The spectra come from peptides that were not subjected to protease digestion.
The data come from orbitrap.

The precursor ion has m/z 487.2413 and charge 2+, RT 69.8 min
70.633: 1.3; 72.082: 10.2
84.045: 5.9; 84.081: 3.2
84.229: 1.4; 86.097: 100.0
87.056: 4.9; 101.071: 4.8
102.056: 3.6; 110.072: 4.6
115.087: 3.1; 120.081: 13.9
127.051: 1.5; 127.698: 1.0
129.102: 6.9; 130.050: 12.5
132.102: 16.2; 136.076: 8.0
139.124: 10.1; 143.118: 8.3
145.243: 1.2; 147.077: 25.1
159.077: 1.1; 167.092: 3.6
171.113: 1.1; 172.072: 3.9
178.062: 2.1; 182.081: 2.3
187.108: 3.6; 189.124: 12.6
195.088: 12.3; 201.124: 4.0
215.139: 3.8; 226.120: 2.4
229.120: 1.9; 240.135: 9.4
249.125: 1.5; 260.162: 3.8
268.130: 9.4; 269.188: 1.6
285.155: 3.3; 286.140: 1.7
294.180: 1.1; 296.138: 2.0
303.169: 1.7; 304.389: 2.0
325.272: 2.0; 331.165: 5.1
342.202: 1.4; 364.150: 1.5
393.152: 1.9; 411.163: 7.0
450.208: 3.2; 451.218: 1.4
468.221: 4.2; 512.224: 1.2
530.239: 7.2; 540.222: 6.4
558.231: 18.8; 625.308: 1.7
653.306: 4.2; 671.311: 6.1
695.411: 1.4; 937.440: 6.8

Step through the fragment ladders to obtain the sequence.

In neutral form, the 2+ precursor at m/z 487.2413 has a mass of 972.468 Da.

y series, reading in from the C-terminus, initial value water plus a proton (19.018):
y1 132.102: +113.084 = L/I
y2 189.124: +57.022 = G
y3 303.169: +114.045 = N
From the last y ion to the intact peptide (MH+): 670.31 = residues not identified by this step

b series, N-terminal residue first, counted from a proton (1.007):
b2 195.088: +194.081 = possibly G + H
b3 296.138: +101.050 = T
b4 411.163: +115.025 = D
b5 558.231: +147.068 = F
b6 671.311: +113.080 = L/I
Mass difference, last b ion to MH+ minus H2O: 284.15 = possibly Q + R

The steps fix [194.081 Da]TDFLNGL, where a mass stands for residues that they leave open. Any L could be I.

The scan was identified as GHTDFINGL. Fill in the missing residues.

- GH: calculated 194.080, observed 194.081
Whole peptide: calculated 972.466 Da, measured 972.468.

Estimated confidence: 0.99
Peak assignments:
- 86.10: immonium L/I
- 558.23: b5
- 132.10: y1
- 120.08: immonium F
- 189.12: y2
- 195.09: b2
- 530.24: a5
- 411.16: b4
- 540.22: b5-H2O
- 671.31: b6
- 87.06: immonium N
- 110.07: immonium H
- 653.31: b6-H2O
- 172.07: int NG
- 167.09: a2
- 285.16: y3-H2O
- 296.14: b3
- 393.15: b4-H2O
- 286.14: y3-NH3
- 303.17: y3
- 364.15: int TDF
- 171.11: y2-H2O